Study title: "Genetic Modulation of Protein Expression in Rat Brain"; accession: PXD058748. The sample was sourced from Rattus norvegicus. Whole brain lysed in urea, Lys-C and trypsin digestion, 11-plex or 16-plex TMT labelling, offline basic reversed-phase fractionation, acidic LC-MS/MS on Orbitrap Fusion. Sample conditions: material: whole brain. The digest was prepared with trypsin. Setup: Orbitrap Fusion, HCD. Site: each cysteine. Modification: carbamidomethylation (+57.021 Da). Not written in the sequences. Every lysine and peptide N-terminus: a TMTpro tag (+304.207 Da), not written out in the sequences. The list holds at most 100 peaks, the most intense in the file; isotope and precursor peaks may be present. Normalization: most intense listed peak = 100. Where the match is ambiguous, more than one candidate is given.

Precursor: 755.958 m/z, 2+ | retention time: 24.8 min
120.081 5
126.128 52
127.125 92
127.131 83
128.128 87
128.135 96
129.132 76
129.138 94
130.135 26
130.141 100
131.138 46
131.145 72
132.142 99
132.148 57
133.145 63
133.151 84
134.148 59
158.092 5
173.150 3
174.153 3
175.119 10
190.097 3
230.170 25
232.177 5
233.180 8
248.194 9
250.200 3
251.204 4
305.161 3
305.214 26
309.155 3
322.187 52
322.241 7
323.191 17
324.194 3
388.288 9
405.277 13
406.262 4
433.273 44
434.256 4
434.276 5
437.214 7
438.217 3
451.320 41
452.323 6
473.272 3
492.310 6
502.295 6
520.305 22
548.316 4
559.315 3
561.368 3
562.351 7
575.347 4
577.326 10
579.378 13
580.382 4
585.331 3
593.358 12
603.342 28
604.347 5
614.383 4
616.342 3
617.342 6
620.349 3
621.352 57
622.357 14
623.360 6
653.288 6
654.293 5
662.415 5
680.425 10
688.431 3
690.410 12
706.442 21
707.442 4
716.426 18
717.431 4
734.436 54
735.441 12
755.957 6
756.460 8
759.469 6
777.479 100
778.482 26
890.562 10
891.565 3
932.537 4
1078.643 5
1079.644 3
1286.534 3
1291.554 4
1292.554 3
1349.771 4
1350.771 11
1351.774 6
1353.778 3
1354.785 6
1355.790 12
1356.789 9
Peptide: QSTLPTQK
Estimated confidence: 99%
Other possibilities: none found
Chemical formula: C54[13C]14H117N13[15N]4O20
Calculated monoisotopic mass: 1509.9012 Da
Explained intensity: 85%
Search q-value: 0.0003
Protein match: Connector enhancer of kinase suppressor of ras 2 (Cnksr2, Q9Z1T4)
Taxon: Rattus norvegicus
Stretches of unproven order: none
Peak identities: 451.320 y1 +K, 579.378 y2 +Q, 680.425 y3 +T, 777.479 y4 +P, 890.562 y5 +L, 1078.643 y7 +ST, 433.273 b1 +Q, 520.305 b2 +S, 621.352 b3 +T, 734.436 b4 +L, 932.537 b6 +PT, 561.368 y2-H2O, 562.351 y2-NH3, 662.415 y3-H2O, 759.469 y4-H2O, 502.295 b2-H2O, 603.342 b3-H2O, 716.426 b4-H2O, 405.277 a1, 492.310 a2, 593.358 a3, 706.442 a4, 755.957 precursor(2+), 305.214 whole tag, 126.128 reporter, 127.125 reporter, 127.131 reporter, 128.128 reporter, 128.135 reporter, 129.132 reporter, 129.138 reporter, 130.135 reporter, 130.141 reporter, 131.138 reporter, 131.145 reporter, 132.142 reporter, 132.148 reporter, 133.145 reporter, 133.151 reporter, 134.148 reporter, 434.276 b1 isotope, 452.323 y1 isotope, 580.382 y2 isotope, 604.347 b3-H2O isotope, 622.357 b3 isotope, 623.360 b3 2nd isotope, 707.442 a4 isotope, 717.431 b4-H2O isotope, 735.441 b4 isotope, 756.460 precursor(2+) isotope, 778.482 y4 isotope, 891.565 y5 isotope, 1079.644 y7 isotope